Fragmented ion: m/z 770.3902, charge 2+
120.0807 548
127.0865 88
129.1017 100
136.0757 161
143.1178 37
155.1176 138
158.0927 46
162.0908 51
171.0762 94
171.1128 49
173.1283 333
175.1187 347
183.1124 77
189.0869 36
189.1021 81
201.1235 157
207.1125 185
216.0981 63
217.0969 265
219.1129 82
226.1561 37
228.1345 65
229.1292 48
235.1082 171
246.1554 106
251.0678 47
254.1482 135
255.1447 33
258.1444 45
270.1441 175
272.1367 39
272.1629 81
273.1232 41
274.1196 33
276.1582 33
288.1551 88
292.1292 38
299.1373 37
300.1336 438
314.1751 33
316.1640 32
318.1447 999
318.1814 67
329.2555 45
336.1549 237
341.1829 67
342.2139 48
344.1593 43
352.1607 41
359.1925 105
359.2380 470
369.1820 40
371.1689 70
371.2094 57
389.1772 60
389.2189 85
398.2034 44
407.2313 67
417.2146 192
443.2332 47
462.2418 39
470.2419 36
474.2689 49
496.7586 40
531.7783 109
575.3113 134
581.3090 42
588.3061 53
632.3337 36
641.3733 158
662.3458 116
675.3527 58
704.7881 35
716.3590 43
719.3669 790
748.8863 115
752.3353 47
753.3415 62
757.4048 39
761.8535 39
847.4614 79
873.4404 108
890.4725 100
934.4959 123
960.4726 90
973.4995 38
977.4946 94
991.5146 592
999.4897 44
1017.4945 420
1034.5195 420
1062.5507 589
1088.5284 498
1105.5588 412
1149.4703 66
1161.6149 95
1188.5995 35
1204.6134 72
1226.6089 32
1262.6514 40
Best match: none found

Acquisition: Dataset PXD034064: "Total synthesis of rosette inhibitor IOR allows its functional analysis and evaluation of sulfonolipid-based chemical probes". The digest was prepared with trypsin.